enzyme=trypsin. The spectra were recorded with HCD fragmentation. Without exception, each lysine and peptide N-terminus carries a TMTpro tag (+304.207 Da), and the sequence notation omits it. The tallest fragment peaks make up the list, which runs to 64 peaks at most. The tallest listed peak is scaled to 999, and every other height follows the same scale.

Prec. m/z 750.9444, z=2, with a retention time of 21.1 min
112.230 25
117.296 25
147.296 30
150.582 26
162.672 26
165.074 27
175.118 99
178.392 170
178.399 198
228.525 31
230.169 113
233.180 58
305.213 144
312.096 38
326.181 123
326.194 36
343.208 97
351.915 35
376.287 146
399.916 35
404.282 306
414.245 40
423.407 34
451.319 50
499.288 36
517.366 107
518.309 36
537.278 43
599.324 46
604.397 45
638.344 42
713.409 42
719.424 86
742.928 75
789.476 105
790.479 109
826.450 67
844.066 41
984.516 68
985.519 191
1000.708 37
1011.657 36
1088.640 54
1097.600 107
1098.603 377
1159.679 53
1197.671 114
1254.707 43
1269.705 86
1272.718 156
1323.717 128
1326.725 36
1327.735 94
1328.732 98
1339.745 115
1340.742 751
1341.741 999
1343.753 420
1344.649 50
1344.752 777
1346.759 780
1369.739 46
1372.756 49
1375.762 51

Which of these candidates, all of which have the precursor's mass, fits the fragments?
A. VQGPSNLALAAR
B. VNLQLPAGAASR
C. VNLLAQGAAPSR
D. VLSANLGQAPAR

Select D (VLSANLGQAPAR).

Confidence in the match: very high, 99%
Matched peaks: 175.118: y1+, 305.213: intact tag, 326.181: y3-NH3+, 343.208: y3+, 376.287: a1+, 404.282: b1+, 414.245: y4+, 517.366: b2+, 599.324: y6+, 604.397: b3+, 789.476: b5+, 826.450: y8+, 984.516: y10+, 1097.600: y11+